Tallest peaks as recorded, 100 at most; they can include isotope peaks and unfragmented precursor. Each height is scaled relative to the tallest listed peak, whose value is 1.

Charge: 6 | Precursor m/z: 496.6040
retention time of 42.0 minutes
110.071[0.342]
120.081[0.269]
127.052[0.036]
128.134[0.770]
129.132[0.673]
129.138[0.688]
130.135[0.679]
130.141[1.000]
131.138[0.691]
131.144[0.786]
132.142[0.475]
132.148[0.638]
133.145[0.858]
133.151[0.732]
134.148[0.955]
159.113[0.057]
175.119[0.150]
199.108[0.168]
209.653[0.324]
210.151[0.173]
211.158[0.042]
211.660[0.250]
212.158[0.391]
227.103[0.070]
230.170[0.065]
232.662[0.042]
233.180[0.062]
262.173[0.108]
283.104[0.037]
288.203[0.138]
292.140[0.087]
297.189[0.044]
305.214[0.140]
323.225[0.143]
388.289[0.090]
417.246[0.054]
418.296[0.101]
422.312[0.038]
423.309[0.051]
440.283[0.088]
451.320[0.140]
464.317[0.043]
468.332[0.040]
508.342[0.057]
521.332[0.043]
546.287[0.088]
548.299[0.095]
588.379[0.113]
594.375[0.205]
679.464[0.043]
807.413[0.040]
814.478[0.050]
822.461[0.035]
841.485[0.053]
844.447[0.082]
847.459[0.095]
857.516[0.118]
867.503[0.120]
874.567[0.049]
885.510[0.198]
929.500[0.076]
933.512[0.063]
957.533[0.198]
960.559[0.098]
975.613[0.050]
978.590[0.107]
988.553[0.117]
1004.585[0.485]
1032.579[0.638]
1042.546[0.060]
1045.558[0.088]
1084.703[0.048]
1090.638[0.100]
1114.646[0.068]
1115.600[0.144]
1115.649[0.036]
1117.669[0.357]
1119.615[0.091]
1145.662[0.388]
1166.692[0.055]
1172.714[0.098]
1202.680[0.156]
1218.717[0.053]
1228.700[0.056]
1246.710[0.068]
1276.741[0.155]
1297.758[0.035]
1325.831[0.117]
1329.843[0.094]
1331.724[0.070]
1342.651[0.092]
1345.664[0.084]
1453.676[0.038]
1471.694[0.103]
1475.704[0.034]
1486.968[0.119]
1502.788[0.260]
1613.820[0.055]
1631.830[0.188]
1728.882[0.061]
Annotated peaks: 175.12 y1 +R; 288.20 y2 +L; 417.25 y3 +E; 546.29 y4 +E; 978.59 y5 +K[+304.2071]; 1202.68 y7 +SH; 1331.72 y8 +E; 1502.79 y10 +GN; 1631.83 y11 +E; 1728.88 y12 +P; 885.51 b5; 1032.58 b6 +F; 1145.66 b7 +L; 1246.71 b8 +T; 1613.82 y11-H2O; 807.41 y11-H2O++; 867.50 b5-H2O; 1228.70 b8-H2O; 857.52 a5; 1004.59 a6; 1117.67 a7; 1218.72 a8; 110.07 imm. H; 120.08 imm. F; 305.21 intact tag; 128.13 tag reporter; 129.13 tag reporter; 129.14 tag reporter; 130.14 tag reporter; 130.14 tag reporter; 131.14 tag reporter; 131.14 tag reporter; 132.14 tag reporter; 132.15 tag reporter; 133.15 tag reporter; 133.15 tag reporter; 134.15 tag reporter
Peptide candidates:
1) [+304.2071]-ERPPTFLTPEGNESHK[+304.2071]EELR, almost certain, 98%
Precursor mass error: -0.1 ppm
Intensity explained: 70%
Bonds covered: 13 of 19
Order not shown by the fragments: E1-T5, G11-N12, S14-H15

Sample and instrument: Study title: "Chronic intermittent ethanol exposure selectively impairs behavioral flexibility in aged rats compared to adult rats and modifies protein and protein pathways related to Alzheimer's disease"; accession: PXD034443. The sample was obtained from Rattus norvegicus. The sample: material: hippocampus; time: aged (70 weeks old at start); tmt mix: ethanol gavage and water gavage rats; fraction: 20. Digestion was done with trypsin. These spectra were measured on Q Exactive HF.